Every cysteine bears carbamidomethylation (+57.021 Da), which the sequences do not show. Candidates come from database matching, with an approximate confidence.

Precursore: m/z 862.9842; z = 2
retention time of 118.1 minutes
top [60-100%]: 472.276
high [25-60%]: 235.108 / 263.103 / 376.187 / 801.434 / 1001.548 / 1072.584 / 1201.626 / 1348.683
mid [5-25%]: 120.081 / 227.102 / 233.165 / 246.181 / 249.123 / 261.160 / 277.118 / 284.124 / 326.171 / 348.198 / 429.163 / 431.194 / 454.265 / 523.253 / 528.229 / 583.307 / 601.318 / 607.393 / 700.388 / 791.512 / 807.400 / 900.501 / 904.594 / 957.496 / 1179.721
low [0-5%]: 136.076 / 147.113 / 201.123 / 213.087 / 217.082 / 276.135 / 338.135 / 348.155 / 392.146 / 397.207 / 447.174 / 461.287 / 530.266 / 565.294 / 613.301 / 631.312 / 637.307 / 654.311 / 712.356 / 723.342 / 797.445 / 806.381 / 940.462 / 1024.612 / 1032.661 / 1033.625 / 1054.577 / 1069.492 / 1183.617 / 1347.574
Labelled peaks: 147.11 [y1 +K], 607.39 [y5], 791.51 [y7 +AL], 904.59 [y8 +L], 1032.66 [y9 +Q], 1179.72 [y10 +F], 217.08 [b2 +DT], 447.17 [b4 +ET], 429.16 [b4-H2O], 528.23 [b5-H2O], 120.08 [imm. F]
Shortlist:
  DTETVFQLALPHLIK | 90%
Modified residues: none
Elemental formula: C80H129N19O23
Calculated mass: 1723.9509 Da
Explained intensity: 13%
Backbone bonds with an ion: 8 of 14
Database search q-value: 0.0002
Taxon: Staphylococcus aureus

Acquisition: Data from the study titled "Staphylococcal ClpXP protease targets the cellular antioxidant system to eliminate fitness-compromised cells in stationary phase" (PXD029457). The sample was taken from Staphylococcus aureus. The protease here was trypsin. Source instrument: Orbitrap Fusion Lumos.